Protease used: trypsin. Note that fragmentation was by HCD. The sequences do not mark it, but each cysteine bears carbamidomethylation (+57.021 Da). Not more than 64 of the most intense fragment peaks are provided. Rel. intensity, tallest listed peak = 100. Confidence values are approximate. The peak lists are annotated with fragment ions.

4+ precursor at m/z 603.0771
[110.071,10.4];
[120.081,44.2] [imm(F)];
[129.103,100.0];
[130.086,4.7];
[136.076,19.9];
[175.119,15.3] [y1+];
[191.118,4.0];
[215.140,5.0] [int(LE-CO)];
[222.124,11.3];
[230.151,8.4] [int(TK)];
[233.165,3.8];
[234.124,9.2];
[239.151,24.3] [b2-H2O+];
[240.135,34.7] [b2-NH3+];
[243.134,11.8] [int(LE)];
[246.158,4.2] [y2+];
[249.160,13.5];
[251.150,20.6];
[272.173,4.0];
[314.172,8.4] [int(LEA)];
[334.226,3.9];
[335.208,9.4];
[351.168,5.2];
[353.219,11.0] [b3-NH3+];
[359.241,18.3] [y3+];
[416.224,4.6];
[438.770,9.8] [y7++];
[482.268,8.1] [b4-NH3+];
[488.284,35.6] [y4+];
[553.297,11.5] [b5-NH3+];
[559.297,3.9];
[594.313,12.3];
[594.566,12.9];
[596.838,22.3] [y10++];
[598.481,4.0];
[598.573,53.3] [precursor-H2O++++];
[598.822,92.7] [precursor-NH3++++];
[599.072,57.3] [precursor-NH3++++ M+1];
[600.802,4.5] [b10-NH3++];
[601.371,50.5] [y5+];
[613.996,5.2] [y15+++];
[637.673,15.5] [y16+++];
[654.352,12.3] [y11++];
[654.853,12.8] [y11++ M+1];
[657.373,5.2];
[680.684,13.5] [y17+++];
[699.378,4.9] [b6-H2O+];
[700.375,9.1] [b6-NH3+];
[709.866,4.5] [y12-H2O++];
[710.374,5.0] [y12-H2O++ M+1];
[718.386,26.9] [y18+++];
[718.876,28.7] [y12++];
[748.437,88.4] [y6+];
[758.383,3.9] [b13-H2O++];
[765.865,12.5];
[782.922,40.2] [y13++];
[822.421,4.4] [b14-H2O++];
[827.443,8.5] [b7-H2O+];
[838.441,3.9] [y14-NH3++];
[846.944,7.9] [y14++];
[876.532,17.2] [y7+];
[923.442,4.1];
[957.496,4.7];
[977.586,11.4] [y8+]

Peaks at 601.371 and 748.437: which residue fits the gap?
Delta = 147.066; match: phenylalanine (F) (residue mass 147.068).

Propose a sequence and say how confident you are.
QKLEAFQKEDSQTKFLELAR, very high